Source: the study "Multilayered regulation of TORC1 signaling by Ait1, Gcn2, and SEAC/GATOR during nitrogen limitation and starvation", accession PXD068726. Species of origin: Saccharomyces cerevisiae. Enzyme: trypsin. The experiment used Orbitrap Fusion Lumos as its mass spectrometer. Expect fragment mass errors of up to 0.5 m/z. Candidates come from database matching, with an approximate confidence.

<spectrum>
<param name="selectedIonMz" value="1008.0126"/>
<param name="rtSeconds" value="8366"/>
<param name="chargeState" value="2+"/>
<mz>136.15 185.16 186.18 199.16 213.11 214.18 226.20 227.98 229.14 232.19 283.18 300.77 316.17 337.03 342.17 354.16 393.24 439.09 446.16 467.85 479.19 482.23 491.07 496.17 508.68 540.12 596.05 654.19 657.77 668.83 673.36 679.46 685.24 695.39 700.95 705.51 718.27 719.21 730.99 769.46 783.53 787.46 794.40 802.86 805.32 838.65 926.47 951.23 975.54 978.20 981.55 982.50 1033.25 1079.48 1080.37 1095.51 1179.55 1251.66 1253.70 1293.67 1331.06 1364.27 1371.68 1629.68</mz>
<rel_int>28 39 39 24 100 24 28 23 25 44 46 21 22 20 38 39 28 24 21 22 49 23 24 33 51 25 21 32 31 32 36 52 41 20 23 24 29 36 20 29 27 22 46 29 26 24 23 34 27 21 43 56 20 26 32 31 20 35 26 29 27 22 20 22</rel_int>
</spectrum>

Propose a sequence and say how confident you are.
LVEVPQGVNPPS[Phospho]PLDAFR 0.99

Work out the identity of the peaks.
a2 (185.16); b2 (213.11); b3 (342.17); y3 (393.24); y9++ (540.12); a7 (695.39); b7-H2O (705.51); y6 (718.27); y7-H3PO4 (787.46); a8 (794.40); b8-NH3 (805.32); y9-H3PO4 (981.55); y8 (982.50); y9 (1079.48); y10-H3PO4 (1095.51); y12-H3PO4 (1251.66)

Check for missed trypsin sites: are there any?
No missed sites.